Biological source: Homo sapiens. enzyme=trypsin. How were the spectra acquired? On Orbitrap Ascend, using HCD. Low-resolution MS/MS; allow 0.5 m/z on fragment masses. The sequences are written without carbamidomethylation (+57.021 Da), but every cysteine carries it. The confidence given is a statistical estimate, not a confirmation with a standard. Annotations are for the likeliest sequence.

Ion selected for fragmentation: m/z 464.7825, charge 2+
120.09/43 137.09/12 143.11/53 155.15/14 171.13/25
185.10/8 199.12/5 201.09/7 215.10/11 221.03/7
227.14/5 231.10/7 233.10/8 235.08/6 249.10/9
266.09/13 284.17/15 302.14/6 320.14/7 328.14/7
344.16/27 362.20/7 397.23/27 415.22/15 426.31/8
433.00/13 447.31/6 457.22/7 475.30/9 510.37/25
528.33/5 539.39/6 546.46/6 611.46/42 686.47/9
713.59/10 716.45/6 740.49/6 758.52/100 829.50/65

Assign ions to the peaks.
120.09 -> immonium F, 137.09 -> y1-H2O, 143.11 -> a2, 155.15 -> y1, 171.13 -> b2, 266.09 -> y2-H2O, 284.17 -> y2, 397.23 -> y3, 415.22 -> y7²⁺, 510.37 -> y4, 611.46 -> y5, 740.49 -> y6-H2O, 758.52 -> y6, 829.50 -> y7

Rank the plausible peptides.
VAFTLLEK[Label:13C(6)15N(2)] (confidence 0.99)

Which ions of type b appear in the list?
b2.